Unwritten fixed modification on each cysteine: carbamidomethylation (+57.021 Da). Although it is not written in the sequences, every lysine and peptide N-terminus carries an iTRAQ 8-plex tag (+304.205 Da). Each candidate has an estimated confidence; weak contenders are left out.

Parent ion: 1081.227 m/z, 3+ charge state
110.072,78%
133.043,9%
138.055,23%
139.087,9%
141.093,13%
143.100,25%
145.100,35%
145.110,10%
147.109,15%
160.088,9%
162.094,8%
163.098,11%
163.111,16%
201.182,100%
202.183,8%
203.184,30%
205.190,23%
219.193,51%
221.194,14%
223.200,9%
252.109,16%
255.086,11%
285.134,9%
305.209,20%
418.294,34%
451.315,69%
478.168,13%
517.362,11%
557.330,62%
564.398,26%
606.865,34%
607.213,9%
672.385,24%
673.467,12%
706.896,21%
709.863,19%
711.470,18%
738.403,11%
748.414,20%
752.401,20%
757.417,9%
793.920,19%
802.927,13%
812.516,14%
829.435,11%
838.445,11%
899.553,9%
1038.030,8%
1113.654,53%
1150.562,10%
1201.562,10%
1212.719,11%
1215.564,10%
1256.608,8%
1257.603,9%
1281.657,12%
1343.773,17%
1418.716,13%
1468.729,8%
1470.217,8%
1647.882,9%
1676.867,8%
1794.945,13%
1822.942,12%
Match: LVRPEVDVMCTAFHDN(-nh3)EETFLK
ID confidence: possible
Other contenders: none found
Labelled peaks:
451.315  y1
564.398  y2
711.470  y3
812.516  y4
418.294  b1
517.362  b2
673.467  b3
899.553  b5
1113.654  b7
557.330  b7²⁺
1212.719  b8
606.865  b8²⁺
1343.773  b9
672.385  b9²⁺
752.401  b10²⁺
802.927  b11²⁺
838.445  b12²⁺
1822.942  b13
1038.030  b15²⁺
1215.564  b18²⁺
793.920  b11-H2O²⁺
829.435  b12-H2O²⁺
1794.945  a13
285.134  int FH
110.072  H immonium
133.043  C(cam) immonium

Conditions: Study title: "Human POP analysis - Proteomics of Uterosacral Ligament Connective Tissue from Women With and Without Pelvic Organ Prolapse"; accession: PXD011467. The sample analysed here came from Homo sapiens. Recorded for this sample: material: uterosacral ligament connective tissue. For digestion, trypsin was used. Instrument = Q Exactive.